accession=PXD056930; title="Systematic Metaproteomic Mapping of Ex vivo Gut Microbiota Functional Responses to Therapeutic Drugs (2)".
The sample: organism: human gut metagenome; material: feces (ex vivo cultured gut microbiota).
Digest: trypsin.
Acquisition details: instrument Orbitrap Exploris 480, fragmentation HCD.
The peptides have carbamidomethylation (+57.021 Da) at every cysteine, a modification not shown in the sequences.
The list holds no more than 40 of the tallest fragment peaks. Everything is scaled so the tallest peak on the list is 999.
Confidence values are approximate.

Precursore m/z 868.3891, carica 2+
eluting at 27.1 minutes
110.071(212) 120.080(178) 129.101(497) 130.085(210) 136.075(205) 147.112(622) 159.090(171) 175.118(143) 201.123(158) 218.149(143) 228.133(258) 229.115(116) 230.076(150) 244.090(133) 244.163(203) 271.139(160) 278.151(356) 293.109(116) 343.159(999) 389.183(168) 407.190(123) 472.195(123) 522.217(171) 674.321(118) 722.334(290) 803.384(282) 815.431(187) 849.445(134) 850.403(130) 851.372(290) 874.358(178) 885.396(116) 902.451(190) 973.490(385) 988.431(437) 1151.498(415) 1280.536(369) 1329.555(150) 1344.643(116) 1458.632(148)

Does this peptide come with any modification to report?
Negative.

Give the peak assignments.
343.159 -> b3; 147.112 -> y1; 129.101 -> y1-H2O; 988.431 -> y8; 1151.498 -> y9; 1280.536 -> y10; 278.151 -> y2; 722.334 -> y6; 851.372 -> y7; 228.133 -> b2; 110.071 -> imm(H); 130.085 -> y1-NH3; 136.075 -> imm(Y); 522.217 -> y4; 389.183 -> y3-H2O; 201.123 -> SI internal; 230.076 -> ND internal; 1458.632 -> b12; 407.190 -> y3; 293.109 -> EY internal; 229.115 -> DI internal; 885.396 -> b7

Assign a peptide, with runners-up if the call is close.
LNDIEYHESIDEMK
Certainty: fairly high

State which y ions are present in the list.
y1, y2, y3, y4, y6, y7, y8, y9 and y10.

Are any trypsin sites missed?
None present.

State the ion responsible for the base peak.
What appears at m/z 343.159 is b3, namely the first 3 residues (LND), charge 1+.